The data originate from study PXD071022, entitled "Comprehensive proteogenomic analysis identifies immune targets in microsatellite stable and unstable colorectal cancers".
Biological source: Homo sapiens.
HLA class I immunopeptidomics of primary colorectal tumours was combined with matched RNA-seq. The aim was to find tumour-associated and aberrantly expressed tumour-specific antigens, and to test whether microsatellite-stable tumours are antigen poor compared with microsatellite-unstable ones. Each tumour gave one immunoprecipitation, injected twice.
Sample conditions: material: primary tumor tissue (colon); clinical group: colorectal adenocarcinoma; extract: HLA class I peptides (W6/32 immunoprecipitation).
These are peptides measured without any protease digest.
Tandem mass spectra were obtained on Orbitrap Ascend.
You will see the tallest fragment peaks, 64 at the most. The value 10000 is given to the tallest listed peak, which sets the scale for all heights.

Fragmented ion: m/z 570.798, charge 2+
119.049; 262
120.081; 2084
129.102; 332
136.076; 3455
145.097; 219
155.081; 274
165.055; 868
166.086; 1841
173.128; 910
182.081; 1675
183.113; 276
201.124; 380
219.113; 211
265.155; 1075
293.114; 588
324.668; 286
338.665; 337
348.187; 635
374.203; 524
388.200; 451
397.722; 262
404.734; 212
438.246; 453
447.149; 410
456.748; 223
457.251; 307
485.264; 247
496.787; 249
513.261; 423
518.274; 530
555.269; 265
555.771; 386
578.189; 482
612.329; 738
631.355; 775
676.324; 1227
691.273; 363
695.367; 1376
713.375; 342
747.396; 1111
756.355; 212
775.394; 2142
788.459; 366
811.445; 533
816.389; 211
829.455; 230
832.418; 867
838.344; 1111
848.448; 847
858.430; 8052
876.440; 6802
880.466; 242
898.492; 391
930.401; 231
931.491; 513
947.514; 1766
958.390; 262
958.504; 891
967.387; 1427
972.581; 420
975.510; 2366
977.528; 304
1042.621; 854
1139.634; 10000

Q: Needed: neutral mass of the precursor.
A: Take the m/z, subtract 1.00728, multiply what remains by 2, and you get 1139.581 Da.

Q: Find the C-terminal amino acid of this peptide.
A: That is phenylalanine (F).

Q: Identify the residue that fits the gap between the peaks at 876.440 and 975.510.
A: A residue mass of 99.068, that of valine (V), matches the observed gap of 99.070.

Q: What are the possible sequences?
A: YPRMQVTVF
Reliability: near certain

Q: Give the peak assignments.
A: Imm-F at 120.08, Imm-Y at 136.08, y1+ at 166.09, int. VT-CO at 173.13, int. VT-H2O at 183.11, int. VT at 201.12, y2+ at 265.16, b5++ at 338.67, b6++ at 388.20, int. PRMQ at 513.26, int. PRMQV at 612.33, b5+ at 676.32, int. PRMQVT at 713.38, a6+ at 747.40, b6+ at 775.39, a7+ at 848.45, b7-H2O+ at 858.43, b7+ at 876.44, y7+ at 880.47, a8+ at 947.51, b8+ at 975.51, y8+ at 977.53

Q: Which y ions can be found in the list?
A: y1, y2, y7 and y8.

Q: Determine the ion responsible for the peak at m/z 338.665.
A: The peak at m/z 338.665 is b5++: the first 5 residues (YPRMQ), charge 2+.

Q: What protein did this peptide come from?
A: Probable bifunctional dTTP/UTP pyrophosphatase/methyltransferase protein (ASMTL, O95671), residues 473 to 481.

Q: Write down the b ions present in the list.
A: b5, b6, b7 and b8.